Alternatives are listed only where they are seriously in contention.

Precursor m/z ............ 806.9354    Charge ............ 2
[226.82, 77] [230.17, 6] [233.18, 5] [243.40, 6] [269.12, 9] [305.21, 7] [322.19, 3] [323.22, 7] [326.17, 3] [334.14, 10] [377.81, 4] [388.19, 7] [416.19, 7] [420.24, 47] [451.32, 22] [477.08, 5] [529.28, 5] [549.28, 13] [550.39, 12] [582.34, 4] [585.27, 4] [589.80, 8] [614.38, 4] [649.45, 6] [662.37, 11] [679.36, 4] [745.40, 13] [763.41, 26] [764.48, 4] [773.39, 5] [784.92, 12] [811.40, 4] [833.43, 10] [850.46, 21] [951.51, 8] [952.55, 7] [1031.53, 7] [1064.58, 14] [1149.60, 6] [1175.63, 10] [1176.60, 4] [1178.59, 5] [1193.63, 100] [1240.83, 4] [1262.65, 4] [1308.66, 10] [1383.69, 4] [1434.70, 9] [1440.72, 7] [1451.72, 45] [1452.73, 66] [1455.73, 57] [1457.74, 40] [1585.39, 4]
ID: (+304.21)-N(+0.98)EITPGNFIFR (firm, 99%)
Mods: a TMTpro tag on the N-terminus and deamidation on N1
Formula: C68[13C]7H114N16[15N]2O21
Precursor mass error: -1.2 ppm
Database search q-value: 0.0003
From protein: Glycine--tRNA ligase (glyQS, Q6MNT9)
Residues: 184-194
Taxon: Bdellovibrio bacteriovorus
Measured neutral mass: 1611.856 Da
Order taken from the database: P5-N7, F10-R11
Peak assignments:
269.12: int(PGN)
305.21: whole tag
322.19: y_2
416.19: int(PGNF)
420.24: b_1
529.28: int(PGNFI)
549.28: b_2
582.34: y_4
662.37: b_3
679.36: y_5-NH3
745.40: b_4-H2O
763.41: b_4
833.43: y_7-NH3
850.46: y_7
951.51: y_8
1031.53: b_7
1064.58: y_9
1175.63: y_10-H2O
1176.60: y_10-NH3
1178.59: b_8
1193.63: y_10

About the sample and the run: The proteins underwent trypsin digestion. The mass spectrometer was Orbitrap Fusion Lumos.